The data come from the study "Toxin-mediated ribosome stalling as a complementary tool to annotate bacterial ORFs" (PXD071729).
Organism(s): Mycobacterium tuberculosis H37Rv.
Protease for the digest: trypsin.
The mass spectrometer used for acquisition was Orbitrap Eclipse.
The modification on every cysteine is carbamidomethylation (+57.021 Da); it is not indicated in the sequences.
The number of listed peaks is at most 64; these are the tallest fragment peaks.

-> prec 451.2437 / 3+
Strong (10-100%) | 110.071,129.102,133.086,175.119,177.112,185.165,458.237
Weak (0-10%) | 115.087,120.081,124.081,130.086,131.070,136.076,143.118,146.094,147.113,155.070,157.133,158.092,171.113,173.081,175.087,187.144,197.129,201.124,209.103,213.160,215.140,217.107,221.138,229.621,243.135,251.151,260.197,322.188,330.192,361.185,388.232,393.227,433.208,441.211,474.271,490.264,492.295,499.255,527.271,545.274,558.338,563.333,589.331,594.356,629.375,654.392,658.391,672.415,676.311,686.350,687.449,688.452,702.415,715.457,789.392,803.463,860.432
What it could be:
- AAVLHALMSPGER | near certain, 99%
Theoretical neutral mass: 1350.7078 Da
Mass error: +1.1 ppm
Matched intensity: 23%
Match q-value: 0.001
Protein: Serine hydroxymethyltransferase 1 (glyA1, P9WGI9)
Protein positions: 112-124
Termini: one end was not made by the enzyme
Stretches of unproven order: A1-L4, G11-E12
Marked peaks:
  175.119 y1
  361.185 y3
  458.237 y4
  229.621 y4²⁺
  545.274 y5
  676.311 y6
  789.392 y7
  860.432 y8
  499.255 y9²⁺
  492.295 b5
  563.333 b6
  158.092 y1-NH3
  441.211 y4-NH3
  115.087 a2
  322.188 internal-LHA
  110.071 Imm-H